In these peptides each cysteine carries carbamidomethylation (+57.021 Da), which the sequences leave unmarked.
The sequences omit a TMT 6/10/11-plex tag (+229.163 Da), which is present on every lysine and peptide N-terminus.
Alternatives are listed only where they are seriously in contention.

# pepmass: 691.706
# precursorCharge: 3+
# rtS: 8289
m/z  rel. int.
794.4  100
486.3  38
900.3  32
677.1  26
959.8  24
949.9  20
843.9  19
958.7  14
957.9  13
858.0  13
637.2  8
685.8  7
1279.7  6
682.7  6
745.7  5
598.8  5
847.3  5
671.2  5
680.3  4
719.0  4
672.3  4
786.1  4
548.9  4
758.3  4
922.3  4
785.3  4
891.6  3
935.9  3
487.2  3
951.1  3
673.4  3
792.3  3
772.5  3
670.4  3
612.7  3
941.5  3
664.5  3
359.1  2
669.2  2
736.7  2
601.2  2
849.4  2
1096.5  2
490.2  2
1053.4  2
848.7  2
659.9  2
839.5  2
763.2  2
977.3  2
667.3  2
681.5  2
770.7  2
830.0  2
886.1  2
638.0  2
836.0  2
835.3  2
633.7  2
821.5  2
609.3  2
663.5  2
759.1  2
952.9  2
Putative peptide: no confident match

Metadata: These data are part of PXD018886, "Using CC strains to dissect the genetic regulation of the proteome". Species: Mus musculus. Sample conditions: material: liver; strain: Collaborative Cross inbred strains (mixed); mixed: 10 Collaborative Cross mice of both sexes plus pooled reference channel. Peptides were produced with trypsin as the protease. The measurements used Orbitrap Fusion Lumos as the mass spectrometer and CID for fragmentation. Expect fragment mass errors of up to 0.5 m/z.